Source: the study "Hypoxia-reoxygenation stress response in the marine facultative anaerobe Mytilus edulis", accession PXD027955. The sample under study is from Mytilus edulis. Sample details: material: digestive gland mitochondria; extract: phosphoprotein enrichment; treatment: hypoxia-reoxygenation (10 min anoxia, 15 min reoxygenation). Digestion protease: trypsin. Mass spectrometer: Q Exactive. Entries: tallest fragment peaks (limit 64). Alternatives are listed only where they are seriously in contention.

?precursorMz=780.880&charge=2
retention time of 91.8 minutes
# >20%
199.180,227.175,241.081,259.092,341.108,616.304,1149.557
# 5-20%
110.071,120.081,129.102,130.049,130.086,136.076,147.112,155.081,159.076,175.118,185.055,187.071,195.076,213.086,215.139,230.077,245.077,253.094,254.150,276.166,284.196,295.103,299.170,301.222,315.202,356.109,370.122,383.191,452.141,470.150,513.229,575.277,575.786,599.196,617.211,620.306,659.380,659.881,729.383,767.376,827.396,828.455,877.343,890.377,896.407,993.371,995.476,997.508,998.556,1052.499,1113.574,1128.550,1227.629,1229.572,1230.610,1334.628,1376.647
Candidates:
1) M(+15.99)WNDGIVLPQDTR 90%
Mods: oxidation on M1 | Bond coverage: 8 of 12 | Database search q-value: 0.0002 | Protein match: methylcrotonoyl-CoA carboxylase (MEDL_11272, A0A8S3QJ40) | Residues: 489-501 | Precursor neutral mass: 1559.745 Da | Order not shown by the fragments: M1-W2, G5-I6, P9-D11
Matched peaks:
* 616.304 = y5
* 828.455 = y7
* 276.166 = y2
* 729.383 = y6
* 1227.629 = y11
* 998.556 = y9
* 175.118 = y1
* 1113.574 = y10